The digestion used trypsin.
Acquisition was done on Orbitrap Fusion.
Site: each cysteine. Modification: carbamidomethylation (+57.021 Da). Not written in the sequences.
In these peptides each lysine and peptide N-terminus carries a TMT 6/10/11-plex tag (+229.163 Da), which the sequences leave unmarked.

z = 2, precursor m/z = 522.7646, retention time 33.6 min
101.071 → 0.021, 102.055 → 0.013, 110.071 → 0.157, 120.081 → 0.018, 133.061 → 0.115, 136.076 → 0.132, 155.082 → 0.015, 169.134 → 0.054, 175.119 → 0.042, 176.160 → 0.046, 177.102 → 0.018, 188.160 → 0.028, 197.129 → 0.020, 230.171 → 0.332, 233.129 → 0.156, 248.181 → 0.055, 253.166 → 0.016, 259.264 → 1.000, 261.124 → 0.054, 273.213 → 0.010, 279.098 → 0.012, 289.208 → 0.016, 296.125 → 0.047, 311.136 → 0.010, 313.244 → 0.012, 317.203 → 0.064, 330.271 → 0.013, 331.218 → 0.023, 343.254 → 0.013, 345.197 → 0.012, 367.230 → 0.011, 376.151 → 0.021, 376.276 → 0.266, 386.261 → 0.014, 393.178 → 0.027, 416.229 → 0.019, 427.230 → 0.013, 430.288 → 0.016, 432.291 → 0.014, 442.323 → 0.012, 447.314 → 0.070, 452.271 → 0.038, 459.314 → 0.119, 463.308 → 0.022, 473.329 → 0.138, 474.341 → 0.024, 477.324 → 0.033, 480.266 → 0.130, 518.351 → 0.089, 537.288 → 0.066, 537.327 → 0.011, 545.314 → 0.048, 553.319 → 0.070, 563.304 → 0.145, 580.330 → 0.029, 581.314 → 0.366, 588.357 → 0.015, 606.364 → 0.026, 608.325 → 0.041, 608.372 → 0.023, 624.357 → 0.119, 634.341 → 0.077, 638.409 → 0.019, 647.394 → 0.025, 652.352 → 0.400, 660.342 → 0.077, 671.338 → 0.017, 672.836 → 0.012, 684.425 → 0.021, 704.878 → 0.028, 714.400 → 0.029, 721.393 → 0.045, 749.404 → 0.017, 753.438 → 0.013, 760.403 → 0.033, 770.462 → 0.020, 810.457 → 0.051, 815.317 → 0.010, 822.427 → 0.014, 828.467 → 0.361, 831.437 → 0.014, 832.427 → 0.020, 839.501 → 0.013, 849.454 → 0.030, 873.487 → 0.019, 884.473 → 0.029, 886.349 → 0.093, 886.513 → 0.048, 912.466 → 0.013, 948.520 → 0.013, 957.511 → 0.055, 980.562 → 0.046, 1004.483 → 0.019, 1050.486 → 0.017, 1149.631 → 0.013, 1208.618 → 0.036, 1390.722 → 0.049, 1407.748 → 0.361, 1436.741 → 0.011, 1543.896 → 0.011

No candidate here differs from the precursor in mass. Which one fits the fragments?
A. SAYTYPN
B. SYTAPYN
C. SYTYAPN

Option B: SYTAPYN.

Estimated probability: 98%
Fragment assignments: 652.352 is b4; 581.314 is b3; 230.171 is intact tag; 563.304 is b3-18; 136.076 is imm. Y; 480.266 is b2; 624.357 is a4; 133.061 is y1; 634.341 is b4-18; 553.319 is a3; 317.203 is b1; 296.125 is y2; 452.271 is a2; 884.473 is a6; 393.178 is y3; 376.151 is y3-17; 749.404 is b5; 289.208 is a1; 912.466 is b6; 279.098 is y2-17